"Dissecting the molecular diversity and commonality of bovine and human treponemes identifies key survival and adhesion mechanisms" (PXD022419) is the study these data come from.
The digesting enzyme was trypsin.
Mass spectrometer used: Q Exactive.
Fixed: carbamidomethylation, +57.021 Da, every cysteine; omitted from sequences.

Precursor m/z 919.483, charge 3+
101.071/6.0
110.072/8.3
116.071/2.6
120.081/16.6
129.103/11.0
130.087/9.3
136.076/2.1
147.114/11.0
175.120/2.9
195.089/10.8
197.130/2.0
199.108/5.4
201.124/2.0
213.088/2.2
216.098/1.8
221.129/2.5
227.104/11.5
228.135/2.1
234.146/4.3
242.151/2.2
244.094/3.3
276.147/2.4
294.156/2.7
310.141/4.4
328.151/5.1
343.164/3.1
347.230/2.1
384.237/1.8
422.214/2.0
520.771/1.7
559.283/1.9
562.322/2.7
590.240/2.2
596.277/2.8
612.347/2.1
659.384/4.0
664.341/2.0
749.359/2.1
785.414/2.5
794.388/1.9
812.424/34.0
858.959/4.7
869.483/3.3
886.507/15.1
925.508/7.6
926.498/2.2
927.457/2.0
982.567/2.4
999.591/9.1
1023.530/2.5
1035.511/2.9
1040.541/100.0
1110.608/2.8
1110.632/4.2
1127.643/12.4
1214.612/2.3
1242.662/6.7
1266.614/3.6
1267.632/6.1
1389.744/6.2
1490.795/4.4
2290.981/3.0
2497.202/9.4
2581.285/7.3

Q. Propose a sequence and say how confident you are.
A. IDNLRAEIDPETFDQLNIRENIK
P(correct): 99%

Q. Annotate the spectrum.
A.
147.11: y1+
659.38: y5+
886.51: y7+
999.59: y8+
1127.64: y9+
1242.66: y10+
1389.74: y11+
1490.80: y12+
858.96: y14++
343.16: b3+
612.35: b5+
812.42: b7+
925.51: b8+
1040.54: b9+
520.77: b9++
1266.61: b11+
2497.20: b21+
129.10: y1-H2O+
130.09: y1-NH3+
869.48: y7-NH3+
982.57: y8-NH3+
1110.63: y9-NH3+
1023.53: b9-NH3+
749.36: b13-NH3++
927.46: b16-NH3++
201.12: a2+
199.11: internal-PE-CO
213.09: internal-DP
216.10: internal-DQ-CO
227.10: internal-PE
228.14: internal-NL
242.15: internal-QL
244.09: internal-DQ
310.14: internal-PET-H2O
328.15: internal-PET
384.24: internal-NLR
590.24: internal-PETFD
101.07: immonium Q
120.08: immonium F